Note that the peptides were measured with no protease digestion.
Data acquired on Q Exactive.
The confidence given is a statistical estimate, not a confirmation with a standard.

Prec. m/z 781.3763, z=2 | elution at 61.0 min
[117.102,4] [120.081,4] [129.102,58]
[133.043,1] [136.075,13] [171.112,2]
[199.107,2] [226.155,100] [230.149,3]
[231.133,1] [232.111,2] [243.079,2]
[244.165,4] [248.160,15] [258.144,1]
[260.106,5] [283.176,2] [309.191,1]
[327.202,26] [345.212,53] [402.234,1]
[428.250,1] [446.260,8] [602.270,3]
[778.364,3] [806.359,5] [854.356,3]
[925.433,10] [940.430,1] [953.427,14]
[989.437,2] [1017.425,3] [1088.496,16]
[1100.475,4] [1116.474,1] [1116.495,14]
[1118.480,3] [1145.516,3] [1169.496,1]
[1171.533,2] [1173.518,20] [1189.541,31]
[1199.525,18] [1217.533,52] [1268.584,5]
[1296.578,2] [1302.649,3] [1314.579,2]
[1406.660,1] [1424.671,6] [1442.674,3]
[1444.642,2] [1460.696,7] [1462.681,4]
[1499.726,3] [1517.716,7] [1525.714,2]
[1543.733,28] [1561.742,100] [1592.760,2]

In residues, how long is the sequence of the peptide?
13 residues long.

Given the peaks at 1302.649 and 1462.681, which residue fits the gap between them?
The match is cysteine (C) with carbamidomethylation: gap 160.032, residue mass 160.031.

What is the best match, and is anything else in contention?
VC(cam)GERGFFYTPKT 99%

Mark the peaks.
1561.742 → precursor
345.212 → y3
1217.533 → b10
1189.541 → a10
327.202 → y3-H2O
1199.525 → b10-H2O
1088.496 → a9
248.160 → y2
953.427 → b8
1116.495 → b9
136.075 → Y immonium
925.433 → a8
446.260 → y4
1424.671 → b12-H2O
806.359 → b7
260.106 → b2
120.081 → F immonium
1462.681 → y12
602.270 → b5
778.364 → a7
1302.649 → y11
1442.674 → b12
230.149 → y2-H2O
1296.578 → b11-H2O
232.111 → a2
1314.579 → b11
231.133 → y2-NH3
428.250 → y4-H2O
133.043 → C(cam) immonium

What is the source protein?
Insulin, isoform 2 (INS-IGF2, F8WCM5, Homo sapiens), residues 42 to 54; it is shared, with other genes numbering 1.